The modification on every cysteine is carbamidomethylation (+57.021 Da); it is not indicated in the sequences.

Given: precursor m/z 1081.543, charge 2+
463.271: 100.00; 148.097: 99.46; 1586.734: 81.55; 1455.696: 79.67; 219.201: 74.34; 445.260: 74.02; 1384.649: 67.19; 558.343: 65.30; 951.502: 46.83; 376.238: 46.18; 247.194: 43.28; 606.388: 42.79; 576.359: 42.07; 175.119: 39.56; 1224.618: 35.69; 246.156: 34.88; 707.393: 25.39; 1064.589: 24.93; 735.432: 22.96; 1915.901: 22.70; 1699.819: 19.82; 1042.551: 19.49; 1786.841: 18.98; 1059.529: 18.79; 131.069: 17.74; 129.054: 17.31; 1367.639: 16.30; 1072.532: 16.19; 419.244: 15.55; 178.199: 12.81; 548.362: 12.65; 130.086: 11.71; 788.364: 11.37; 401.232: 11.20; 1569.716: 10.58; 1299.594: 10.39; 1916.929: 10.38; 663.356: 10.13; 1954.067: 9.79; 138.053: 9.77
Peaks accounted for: 175.119 y1 | 246.156 y2 | 606.388 y5 | 735.432 y6 | 951.502 y8 | 1064.589 y9 | 1224.618 y10 | 1384.649 y11 | 1455.696 y12 | 1586.734 y13 | 1699.819 y14 | 1786.841 y15 | 1915.901 y16 | 247.194 b2 | 376.238 b3 | 463.271 b4 | 576.359 b5 | 707.393 b6 | 1916.929 b16 | 1367.639 y11-NH3 | 1569.716 y13-NH3 | 445.260 b4-H2O | 558.343 b5-H2O | 219.201 a2 | 548.362 a5 | 1072.532 p-H2O^2
Possible sequences: {"(+32.06)-TLESIMACCLSEEAK(+32.06)EAR": "high, 90%"}
Calculated monoisotopic mass: 2161.0669 Da | Matched intensity: 80% | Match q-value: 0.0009 | Precursor neutral mass: 2161.071 Da | Residues whose order the peaks leave open: T1-L2, S11-E12, A14-E16

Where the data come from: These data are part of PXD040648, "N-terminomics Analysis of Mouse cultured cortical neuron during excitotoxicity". The analysed material came from Mus musculus. Sample details: strain: C57BL/6; material: primary cortical neurons (embryonic, 7 days in vitro); medium: neurobasal medium with B27; extract: N-terminal peptide enrichment (TAILS); fraction: fraction 1. The protein sample was treated with trypsin for digestion. MS instrument: LTQ Orbitrap | fragmentation: HCD.